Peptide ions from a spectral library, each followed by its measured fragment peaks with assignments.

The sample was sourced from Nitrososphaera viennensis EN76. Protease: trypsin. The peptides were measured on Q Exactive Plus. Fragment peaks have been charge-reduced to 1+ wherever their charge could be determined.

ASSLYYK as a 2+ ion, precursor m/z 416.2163
60.045|113 (imm S)
61.470|37
66.488|132
66.493|217
66.498|352
66.501|231
66.504|137
66.529|87
66.536|90
73.048|165
80.050|999
83.061|44
86.097|40 (imm L/I)
91.058|225
96.355|40
97.424|36
105.868|44
113.071|79
129.103|59 (y1-H2O)
131.082|519 (a2)
136.076|119 (imm Y)
147.113|79 (y1)
156.147|39
159.077|251 (b2)
173.127|43
177.267|39
265.854|41
310.175|175 (y2)
344.976|127
345.977|565
364.186|45 (int(SLY))
473.238|237 (y3)
673.356|131 (y5)
Match probability: 99%

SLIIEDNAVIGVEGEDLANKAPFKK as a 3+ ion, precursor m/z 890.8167
199.181|245 (int(LI-CO))
201.123|984 (b2)
215.139|27 (int(IE-CO))
227.175|132 (int(LI))
243.133|60 (int(IE))
269.185|139
275.208|51 (y2)
285.156|68 (int(NAV))
296.197|30 (b3-H2O)
301.114|101 (int(DNA))
314.207|800 (b3)
341.109|50 (int(EDN-H2O))
358.160|35 (int(IED))
359.122|48 (int(EDN))
373.223|64 (int(PFK))
400.182|100 (int(DNAV))
412.145|70
427.292|70 (b4)
430.156|147 (int(EDNA))
443.251|46
501.231|37
511.214|36
512.201|40
513.265|36
519.329|368 (y4)
526.215|26
529.226|156
543.240|107
590.366|152 (y5)
597.287|31
625.283|87
642.308|132
718.459|27 (y6)
738.371|44
755.392|63
832.503|56 (y7)
856.438|33 (b8)
903.536|69 (y8)
1016.622|110 (y9)
1084.530|59
1131.650|83 (y10)
1180.609|42
1197.612|35
1317.717|271 (y12)
1428.752|41 (y13-H2O)
1446.759|339 (y13)
1545.834|41 (y14)
1546.821|44
1584.844|30 (y15-H2O)
1602.850|999 (y15)
1715.933|873 (y16)
1725.838|27
1815.001|321 (y17)
1838.921|46
1886.036|142 (y18)
2000.082|192 (y19)
2098.080|44 (y20-NH3)
2115.106|371 (y20)
2226.132|203 (y21-H2O)
2244.152|754 (y21)
2339.212|113 (y22-H2O)
2357.237|758 (y22)
2470.334|136 (y23)
2471.306|58
Match probability: 99%

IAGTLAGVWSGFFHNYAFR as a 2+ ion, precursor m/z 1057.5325
157.133|19 (a2)
164.817|14
175.119|47 (y1)
185.128|27 (b2)
212.104|23
242.150|27 (b3)
254.150|28
272.164|32
297.193|24
298.174|17
315.204|46 (a4)
322.188|42 (y2)
325.187|175 (b4-H2O)
343.198|176 (b4)
393.225|35 (y3)
396.225|56
411.261|19
414.234|92
428.289|36 (a5)
438.271|47 (b5-H2O)
453.246|40
456.275|18 (b5)
499.321|19
552.313|39
566.327|43 (b7-H2O)
570.323|47
665.400|38 (b8-H2O)
670.327|70 (y5)
683.405|48 (b8)
794.889|31
807.388|68 (y6)
829.889|31 (y14++)
954.455|66 (y7)
1101.539|26 (y8)
1156.389|17
1158.552|181 (y9)
1245.584|290 (y10)
1246.572|196
1431.658|999 (y11)
1530.750|21 (y12)
1531.735|37
1587.756|264 (y13)
1588.739|260
1589.774|23
1658.805|215 (y14)
1659.784|184
1772.870|28
2114.065|110 (precursor)
2173.367|18
Match probability: 99%